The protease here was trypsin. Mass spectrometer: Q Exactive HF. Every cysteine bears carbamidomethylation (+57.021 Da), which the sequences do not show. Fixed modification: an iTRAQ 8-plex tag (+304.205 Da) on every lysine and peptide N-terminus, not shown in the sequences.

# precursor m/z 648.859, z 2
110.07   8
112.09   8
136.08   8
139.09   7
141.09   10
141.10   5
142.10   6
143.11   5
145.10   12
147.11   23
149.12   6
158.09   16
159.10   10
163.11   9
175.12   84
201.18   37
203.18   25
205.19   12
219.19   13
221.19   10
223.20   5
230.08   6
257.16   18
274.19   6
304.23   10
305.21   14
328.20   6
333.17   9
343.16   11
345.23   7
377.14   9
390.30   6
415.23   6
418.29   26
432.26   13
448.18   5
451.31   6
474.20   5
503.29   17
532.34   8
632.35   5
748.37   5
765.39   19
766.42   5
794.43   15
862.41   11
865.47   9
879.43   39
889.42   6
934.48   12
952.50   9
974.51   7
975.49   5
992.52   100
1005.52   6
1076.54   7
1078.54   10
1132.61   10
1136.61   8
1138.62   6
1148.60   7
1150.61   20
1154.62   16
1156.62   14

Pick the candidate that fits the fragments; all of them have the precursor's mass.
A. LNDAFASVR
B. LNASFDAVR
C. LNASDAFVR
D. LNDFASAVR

Pick D, LNDFASAVR. Counting the matched b and y ions gives 8 for A, 8 for B, 6 for C and 12 for D.

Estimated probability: 99%
Ions assigned: 175.12 = y(1); 879.43 = y(8); 418.29 = b(1); 765.39 = y(7); 257.16 = y(2)-NH3; 503.29 = y(5); 158.09 = y(1)-NH3; 794.43 = b(4); 305.21 = intact tag; 432.26 = y(4); 934.48 = b(6)-H2O; 862.41 = y(8)-NH3; 865.47 = b(5); 952.50 = b(6); 112.09 = immonium R-NH3; 532.34 = b(2); 345.23 = y(3); 390.30 = a(1); 274.19 = y(2); 415.23 = y(4)-NH3; 328.20 = y(3)-NH3; 1005.52 = b(7)-H2O; 448.18 = internal NDFA; 748.37 = y(7)-NH3; 632.35 = y(6)-H2O